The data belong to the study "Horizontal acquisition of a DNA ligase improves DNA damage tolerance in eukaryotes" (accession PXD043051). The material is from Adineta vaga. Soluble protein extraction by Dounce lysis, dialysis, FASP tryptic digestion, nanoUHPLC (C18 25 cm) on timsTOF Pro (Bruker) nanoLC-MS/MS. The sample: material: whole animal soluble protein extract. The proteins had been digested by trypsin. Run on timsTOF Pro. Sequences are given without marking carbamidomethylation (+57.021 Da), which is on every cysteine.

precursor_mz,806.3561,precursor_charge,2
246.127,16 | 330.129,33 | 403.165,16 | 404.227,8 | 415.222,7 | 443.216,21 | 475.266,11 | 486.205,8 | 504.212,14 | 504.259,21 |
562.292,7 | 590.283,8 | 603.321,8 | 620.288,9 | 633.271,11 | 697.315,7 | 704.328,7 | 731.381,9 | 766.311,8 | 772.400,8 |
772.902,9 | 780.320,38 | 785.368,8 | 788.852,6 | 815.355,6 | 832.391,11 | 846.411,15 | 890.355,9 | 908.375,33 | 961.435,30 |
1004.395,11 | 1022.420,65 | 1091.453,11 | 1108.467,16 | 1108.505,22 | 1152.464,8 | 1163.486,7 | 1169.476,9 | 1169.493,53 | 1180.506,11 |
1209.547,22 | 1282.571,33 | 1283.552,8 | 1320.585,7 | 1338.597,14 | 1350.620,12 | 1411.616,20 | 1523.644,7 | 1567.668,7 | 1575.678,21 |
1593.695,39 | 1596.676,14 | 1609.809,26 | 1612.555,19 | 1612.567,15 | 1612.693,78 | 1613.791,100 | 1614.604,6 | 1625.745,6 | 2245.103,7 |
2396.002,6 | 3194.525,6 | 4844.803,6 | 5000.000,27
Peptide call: CIETFNDEQAGATR
Estimated confidence: tentative
Also possible: CIETFDNEQAGATR [tentative]
Fragment ions under the best match: 246.13 (a2), 403.17 (b3), 404.23 (y4), 475.27 (y5), 486.21 (b4-H2O), 504.21 (b4), 603.32 (y6), 633.27 (b5-H2O), 961.44 (y9), 1108.51 (y10), 1209.55 (y11), 1320.59 (y12-H2O), 1338.60 (y12)